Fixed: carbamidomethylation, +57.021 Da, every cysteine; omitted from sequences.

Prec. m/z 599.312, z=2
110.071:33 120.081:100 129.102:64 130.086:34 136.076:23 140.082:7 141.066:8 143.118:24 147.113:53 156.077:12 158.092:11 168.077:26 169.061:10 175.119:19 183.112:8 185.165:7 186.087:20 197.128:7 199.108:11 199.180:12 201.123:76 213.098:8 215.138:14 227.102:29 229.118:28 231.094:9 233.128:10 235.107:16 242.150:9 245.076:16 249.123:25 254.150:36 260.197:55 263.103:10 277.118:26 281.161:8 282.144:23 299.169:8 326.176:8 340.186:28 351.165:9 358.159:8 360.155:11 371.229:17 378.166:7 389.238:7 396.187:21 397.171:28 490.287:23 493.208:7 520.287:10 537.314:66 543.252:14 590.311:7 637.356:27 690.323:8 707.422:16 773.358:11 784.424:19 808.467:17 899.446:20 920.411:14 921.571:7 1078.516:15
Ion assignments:
- 120.081: imm F
- 129.102: y1-H2O
- 130.086: y1-NH3
- 147.113: y1
- 158.092: a2
- 168.077: b2-H2O
- 169.061: b2-NH3
- 186.087: b2
- 201.123: int ID-CO
- 229.118: int ID
- 235.107: int DF-CO
- 249.123: int FT
- 260.197: y2
- 263.103: int DF
- 281.161: b3-H2O
- 282.144: b3-NH3
- 299.169: b3
- 360.155: int FTE-H2O
- 371.229: y3-H2O
- 378.166: int FTE
- 389.238: y3
- 396.187: b4-H2O
- 397.171: b4-NH3
- 490.287: y4
- 543.252: b5-H2O
- 590.311: parent-H2O^2
- 637.356: y5
- 690.323: b6-H2O
- 784.424: y6
- 899.446: y7
- 920.411: b8-H2O
Best match: QGIDFFTELK (firm)
Mods: none; Chemical formula: C56H84N12O17; Monoisotopic mass: 1196.6077 Da; Cleavages seen: 8 of 9; Observed mass: 1196.609 Da

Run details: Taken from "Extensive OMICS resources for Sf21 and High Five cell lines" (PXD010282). Species in the dataset: Spodoptera frugiperda and Trichoplusia ni. Conditions of this sample: strain: Sf21; material: cells; extract: tryptic peptides, high pH reversed-phase prefractionated; method: MaxQuant Andromeda peak list, HCD FTMS. For digestion, trypsin was used. Peaks come from MaxQuant's processed lists, in which most multiply charged fragments are given as 1+.